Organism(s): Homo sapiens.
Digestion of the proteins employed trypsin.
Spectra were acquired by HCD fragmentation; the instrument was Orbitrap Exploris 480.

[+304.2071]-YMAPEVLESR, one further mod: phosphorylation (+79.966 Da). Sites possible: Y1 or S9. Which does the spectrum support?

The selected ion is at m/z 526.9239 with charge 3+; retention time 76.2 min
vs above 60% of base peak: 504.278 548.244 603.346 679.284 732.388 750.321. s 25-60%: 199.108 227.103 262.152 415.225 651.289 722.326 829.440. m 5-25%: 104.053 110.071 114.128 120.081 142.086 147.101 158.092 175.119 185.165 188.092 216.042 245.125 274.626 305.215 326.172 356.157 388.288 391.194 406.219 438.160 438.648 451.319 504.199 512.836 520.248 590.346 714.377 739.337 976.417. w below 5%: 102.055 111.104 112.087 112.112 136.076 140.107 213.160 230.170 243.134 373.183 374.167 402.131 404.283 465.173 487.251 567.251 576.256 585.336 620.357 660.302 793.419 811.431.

What is seen for y5 at 603.346, b2 at 679.284 and b3 at 750.321 fits Y1 and does not fit S9. Answer: Y1 ([+304.2071]-Y[+79.9663]MAPEVLESR).

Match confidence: firm, 99%
Labelled peaks:
102.055  imm. E
104.053  imm. M
112.087  imm. R-NH3
136.076  imm. Y
158.092  y1-NH3
175.119  y1
185.165  int VL-CO
199.108  int PE-CO
213.160  int VL
216.042  imm. Y(ph)
227.103  int PE
243.134  int LE
245.125  y2-NH3
262.152  y2
305.215  whole tag
326.172  int PEV
373.183  y3-H2O
374.167  y3-NH3
391.194  y3
406.219  y7-H2O^2
415.225  y7^2
487.251  y4-NH3
504.278  y4
520.248  a1
548.244  b1
585.336  y5-H2O
603.346  y5
651.289  a2
679.284  b2
714.377  y6-H2O
722.326  a3
732.388  y6
750.321  b3
811.431  y7-H2O
829.440  y7
976.417  b5